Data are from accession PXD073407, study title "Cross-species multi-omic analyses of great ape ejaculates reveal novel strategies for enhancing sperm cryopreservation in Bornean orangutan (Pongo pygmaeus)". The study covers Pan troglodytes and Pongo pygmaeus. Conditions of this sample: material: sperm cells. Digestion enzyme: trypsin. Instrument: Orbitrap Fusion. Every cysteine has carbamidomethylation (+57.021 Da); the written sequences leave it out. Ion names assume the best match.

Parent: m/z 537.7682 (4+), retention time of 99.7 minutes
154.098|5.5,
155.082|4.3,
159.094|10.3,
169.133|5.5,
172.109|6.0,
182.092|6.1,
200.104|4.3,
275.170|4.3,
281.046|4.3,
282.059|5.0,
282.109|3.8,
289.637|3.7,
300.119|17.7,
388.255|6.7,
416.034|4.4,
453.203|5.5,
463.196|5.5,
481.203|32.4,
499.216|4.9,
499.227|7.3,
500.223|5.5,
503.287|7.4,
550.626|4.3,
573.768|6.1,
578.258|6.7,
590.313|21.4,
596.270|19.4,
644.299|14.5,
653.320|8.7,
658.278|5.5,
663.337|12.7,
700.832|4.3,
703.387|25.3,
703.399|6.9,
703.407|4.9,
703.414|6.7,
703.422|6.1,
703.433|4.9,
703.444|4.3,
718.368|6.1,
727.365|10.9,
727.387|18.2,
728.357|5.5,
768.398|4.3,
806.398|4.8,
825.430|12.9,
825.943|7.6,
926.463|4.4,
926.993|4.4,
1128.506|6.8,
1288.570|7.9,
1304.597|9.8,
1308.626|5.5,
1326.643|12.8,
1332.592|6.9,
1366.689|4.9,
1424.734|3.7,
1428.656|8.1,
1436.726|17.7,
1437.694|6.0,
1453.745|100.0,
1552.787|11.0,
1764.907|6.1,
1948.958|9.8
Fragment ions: none made
Peptide matches: unassigned